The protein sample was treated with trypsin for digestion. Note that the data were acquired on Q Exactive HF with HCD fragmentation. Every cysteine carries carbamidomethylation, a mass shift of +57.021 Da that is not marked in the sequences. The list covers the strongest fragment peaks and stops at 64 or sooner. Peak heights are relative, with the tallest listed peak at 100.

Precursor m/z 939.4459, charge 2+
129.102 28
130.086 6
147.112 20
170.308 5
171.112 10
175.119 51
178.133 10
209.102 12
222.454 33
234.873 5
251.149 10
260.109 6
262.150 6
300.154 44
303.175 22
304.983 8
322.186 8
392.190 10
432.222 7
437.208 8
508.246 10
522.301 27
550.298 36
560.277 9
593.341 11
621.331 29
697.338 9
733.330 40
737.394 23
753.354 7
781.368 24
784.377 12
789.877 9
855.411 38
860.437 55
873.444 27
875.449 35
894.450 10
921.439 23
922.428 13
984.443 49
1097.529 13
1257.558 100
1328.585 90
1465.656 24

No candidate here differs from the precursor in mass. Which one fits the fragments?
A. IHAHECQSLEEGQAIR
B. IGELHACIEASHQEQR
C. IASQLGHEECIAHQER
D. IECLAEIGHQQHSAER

Answer: B, IGELHACIEASHQEQR.

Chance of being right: 0.99
Assignments: y1 = 175.12; y2 = 303.18; y3 = 432.22; y4 = 560.28; y5 = 697.34; y6 = 784.38; y7 = 855.41; y8 = 984.44; y9 = 1097.53; y10 = 1257.56; y11 = 1328.59; y12 = 1465.66; y12^2 = 733.33; y13^2 = 789.88; b2 = 171.11; b3 = 300.15; b5 = 550.30; b6 = 621.33; b7 = 781.37; b8 = 894.45; a5 = 522.30; a6 = 593.34; int HA = 209.10; int LH = 251.15; int LHA = 322.19